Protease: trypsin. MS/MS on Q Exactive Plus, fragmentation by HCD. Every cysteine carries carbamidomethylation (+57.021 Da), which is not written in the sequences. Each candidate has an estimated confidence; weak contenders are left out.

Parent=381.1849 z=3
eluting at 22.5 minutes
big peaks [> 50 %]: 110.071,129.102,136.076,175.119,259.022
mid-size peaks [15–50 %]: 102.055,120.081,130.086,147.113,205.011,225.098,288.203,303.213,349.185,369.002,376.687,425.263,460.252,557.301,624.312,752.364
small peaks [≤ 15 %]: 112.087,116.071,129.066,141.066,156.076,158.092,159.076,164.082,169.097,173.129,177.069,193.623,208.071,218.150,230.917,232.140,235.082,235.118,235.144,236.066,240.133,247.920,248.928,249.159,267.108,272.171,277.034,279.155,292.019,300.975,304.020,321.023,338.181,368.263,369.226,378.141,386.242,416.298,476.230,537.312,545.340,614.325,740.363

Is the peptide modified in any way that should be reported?
No, none.

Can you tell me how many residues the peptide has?
Number of residues: 9.

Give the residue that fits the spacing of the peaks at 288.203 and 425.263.
gap=137.060; residue=histidine (H); residue mass=137.059

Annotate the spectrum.
175.119 is y1+ +R | 288.203 is y2+ +L | 425.263 is y3+ +H | 338.181 is y5++ +SY | 158.092 is y1-NH3+ | 378.141 is b3-H2O+ | 102.055 is a1+ | 110.071 is Imm-H | 112.087 is Imm-R-NH3 | 136.076 is Imm-Y

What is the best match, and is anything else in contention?
EEHASYHLR (98%)

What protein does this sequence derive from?
Cadherin-4 (CDH4, P55283), residues 238 to 246.

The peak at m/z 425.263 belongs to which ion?
What appears at m/z 425.263 is y3+, namely the last 3 residues (HLR), charge 1+.